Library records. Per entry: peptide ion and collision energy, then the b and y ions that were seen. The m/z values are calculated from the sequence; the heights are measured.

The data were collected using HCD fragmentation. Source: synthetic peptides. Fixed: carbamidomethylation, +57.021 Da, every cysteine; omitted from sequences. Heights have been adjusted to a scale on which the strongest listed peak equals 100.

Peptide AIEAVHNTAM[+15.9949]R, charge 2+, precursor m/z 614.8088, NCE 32
185.128 / 61 <b2>
314.171 / 48 <b3>
373.174 / 49 <y6^2>
385.208 / 65 <b4>
422.708 / 16 <y7^2>
458.227 / 34 <y8^2>
484.277 / 17 <b5>
494.239 / 15 <y4>
522.748 / 35 <y9^2>
579.290 / 18 <y10^2>
608.282 / 54 <y5>
621.336 / 16 <b6>
745.341 / 100 <y6>
844.409 / 22 <y7>
915.447 / 27 <y8>
1044.489 / 38 <y9>

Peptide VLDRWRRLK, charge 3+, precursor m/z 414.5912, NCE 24
147.113 / 17 <y1>
328.187 / 33 <b3>
457.793 / 100 <y6^2>
491.788 / 17 <b7^2>
515.307 / 17 <y7^2>
548.330 / 67 <b8^2>
571.849 / 17 <y8^2>

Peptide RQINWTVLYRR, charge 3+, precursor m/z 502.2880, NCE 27
166.114 / 3 <y2^2>
175.119 / 68 <y1>
247.645 / 7 <y3^2>
256.651 / 2 <b4^2>
285.167 / 5 <b2>
304.187 / 21 <y4^2>
331.220 / 7 <y2>
349.690 / 7 <b5^2>
353.722 / 16 <y5^2>
398.251 / 9 <b3>
400.214 / 15 <b6^2>
404.245 / 11 <y6^2>
449.748 / 3 <b7^2>
494.283 / 36 <y3>
497.285 / 78 <y7^2>
506.290 / 3 <b8^2>
512.294 / 55 <b4>
554.307 / 10 <y8^2>
607.367 / 47 <y4>
610.849 / 19 <y9^2>
665.873 / 86 <b10^2>
674.878 / 100 <y10^2>
698.373 / 28 <b5>
706.436 / 25 <y5>
799.421 / 28 <b6>
807.484 / 6 <y6>
898.489 / 22 <b7>
1011.573 / 4 <b8>

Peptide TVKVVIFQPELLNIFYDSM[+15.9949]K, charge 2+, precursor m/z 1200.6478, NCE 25
381.180 / 7 <y3>
428.287 / 29 <b4>
496.207 / 7 <y4>
527.355 / 32 <b5>
640.439 / 32 <b6>
659.271 / 8 <y5>
787.508 / 29 <b7>
806.339 / 13 <y6>
915.566 / 79 <b8>
919.423 / 4 <y7>
1033.466 / 12 <y8>
1100.590 / 14 <y18^2>
1141.662 / 3 <b10>
1146.550 / 7 <y9>
1254.746 / 5 <b11>
1259.634 / 4 <y10>
1485.729 / 100 <y12>
1594.957 / 7 <b14>
1613.788 / 22 <y13>
1742.025 / 5 <b15>
1760.856 / 34 <y14>
1873.940 / 12 <y15>
1973.009 / 14 <y16>

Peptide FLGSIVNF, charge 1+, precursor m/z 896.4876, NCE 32
166.086 / 6 <y1>
261.160 / 98 <b2>
280.129 / 44 <y2>
318.181 / 52 <b3>
379.198 / 18 <y3>
405.213 / 100 <b4>
518.297 / 26 <b5>

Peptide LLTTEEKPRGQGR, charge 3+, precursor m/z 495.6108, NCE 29
227.175 / 8 <b2>
399.738 / 4 <y7^2>
464.260 / 5 <y8^2>
528.781 / 6 <y9^2>
579.305 / 18 <y10^2>
629.829 / 100 <y11^2>
686.371 / 17 <y12^2>

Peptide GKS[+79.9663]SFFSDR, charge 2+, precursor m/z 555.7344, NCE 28
175.119 / 24 <y1>
186.124 / 100 <b2>
290.146 / 3 <y2>
353.122 / 5 <b3>
377.178 / 21 <y3>
524.246 / 38 <y4>
527.224 / 7 <y8^2>
587.223 / 3 <b5>
671.315 / 25 <y5>
734.291 / 2 <b6>
758.347 / 62 <y6>
925.345 / 38 <y7>
936.350 / 4 <b8>

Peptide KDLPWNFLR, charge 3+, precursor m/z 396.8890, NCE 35
175.119 / 98 <y1>
218.139 / 5 <y3^2>
244.129 / 21 <b2>
288.203 / 57 <y2>
320.676 / 2 <b5^2>
357.213 / 60 <b3>
435.271 / 82 <y3>
454.266 / 30 <b4>
549.314 / 100 <y4>
640.345 / 6 <b5>
735.394 / 8 <y5>
754.388 / 2 <b6>